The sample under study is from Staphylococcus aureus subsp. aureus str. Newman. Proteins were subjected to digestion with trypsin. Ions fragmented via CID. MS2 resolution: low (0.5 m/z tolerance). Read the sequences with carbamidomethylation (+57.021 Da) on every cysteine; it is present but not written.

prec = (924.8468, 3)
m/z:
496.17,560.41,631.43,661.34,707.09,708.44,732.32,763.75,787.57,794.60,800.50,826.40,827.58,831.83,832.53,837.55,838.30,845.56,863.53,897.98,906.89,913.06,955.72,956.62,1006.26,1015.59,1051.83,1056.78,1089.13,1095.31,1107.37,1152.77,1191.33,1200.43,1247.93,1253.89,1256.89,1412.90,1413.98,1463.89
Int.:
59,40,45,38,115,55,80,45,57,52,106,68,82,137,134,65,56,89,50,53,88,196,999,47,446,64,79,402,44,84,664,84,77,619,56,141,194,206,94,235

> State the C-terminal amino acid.
Residue: lysine (K).

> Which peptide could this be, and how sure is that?
FIIWTTTPWTIPSNVAITVHPELK[Label:13C(6)15N(2)]
ID confidence: almost certain, 99%

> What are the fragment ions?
{"b_4+": 560.41, "y_5+": 631.43, "b_5+": 661.34, "y_13++": 707.09, "y_21+++": 800.50, "y_22+++": 838.30, "b_7-H2O+": 845.56, "b_7+": 863.53, "y_16-H2O++": 897.98, "y_16++": 906.89, "y_17++": 955.72, "y_18++": 1006.26, "y_9+": 1015.59, "y_19++": 1056.78, "y_20++": 1107.37, "y_21-H2O++": 1191.33, "y_21++": 1200.43, "y_22++": 1256.89, "y_13+": 1412.90, "y_13+ M+1": 1413.98}